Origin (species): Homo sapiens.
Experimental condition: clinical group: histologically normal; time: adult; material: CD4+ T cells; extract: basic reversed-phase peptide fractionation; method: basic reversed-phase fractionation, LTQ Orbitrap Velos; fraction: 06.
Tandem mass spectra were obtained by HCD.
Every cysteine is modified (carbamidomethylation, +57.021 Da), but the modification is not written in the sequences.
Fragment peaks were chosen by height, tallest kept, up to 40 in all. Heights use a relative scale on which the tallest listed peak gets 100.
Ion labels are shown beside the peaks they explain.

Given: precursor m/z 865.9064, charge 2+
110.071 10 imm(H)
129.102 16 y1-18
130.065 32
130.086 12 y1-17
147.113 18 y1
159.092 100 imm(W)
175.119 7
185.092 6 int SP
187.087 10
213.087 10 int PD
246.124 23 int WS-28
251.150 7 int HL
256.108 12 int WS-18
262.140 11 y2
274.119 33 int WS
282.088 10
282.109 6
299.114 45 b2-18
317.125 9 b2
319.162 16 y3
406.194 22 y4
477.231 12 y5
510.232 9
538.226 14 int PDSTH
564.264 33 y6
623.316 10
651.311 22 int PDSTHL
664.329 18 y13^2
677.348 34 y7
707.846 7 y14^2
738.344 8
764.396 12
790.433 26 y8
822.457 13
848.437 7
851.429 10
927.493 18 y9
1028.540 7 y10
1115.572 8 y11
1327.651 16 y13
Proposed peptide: [Carbamyl]-SWSPDSTHLLSASGDK 0.99
Mods: carbamylation on the N-terminus
Error: +4.3 ppm
Share of listed intensity explained: 81%
Cleavages seen: 13 of 15
Order not fixed by the main ion series: S1-W2, P4-D5